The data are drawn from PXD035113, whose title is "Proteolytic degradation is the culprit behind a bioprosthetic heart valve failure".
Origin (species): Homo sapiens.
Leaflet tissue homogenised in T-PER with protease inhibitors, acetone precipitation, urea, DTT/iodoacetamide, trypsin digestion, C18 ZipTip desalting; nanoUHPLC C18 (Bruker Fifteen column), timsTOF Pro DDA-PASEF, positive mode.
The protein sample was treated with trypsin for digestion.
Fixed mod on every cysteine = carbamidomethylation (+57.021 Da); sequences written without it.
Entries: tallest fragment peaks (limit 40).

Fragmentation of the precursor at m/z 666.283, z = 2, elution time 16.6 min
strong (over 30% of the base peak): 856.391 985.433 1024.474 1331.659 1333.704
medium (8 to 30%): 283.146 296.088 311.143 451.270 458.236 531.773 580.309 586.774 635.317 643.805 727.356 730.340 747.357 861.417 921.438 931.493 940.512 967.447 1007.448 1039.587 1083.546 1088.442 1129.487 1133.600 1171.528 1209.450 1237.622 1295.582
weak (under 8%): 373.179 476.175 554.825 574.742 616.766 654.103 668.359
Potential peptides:
- W[Dioxidation]QEEM[Oxidation]ELYR, 90%
Modified residues: dioxidation on W1 and oxidation on M5 | Theoretical neutral mass: 1330.5500 Da | Protein: Apolipoprotein A-I (APOA1, P02647) | Species: Homo sapiens | Measured neutral mass: 1330.551 Da | Stretches of unproven order: W1-Q2, L7-R9
Marked peaks:
mz,ion
451.270,y3
476.175,b3
580.309,y4
727.356,y5
856.391,y6
921.438,y7-CH4SO
985.433,y7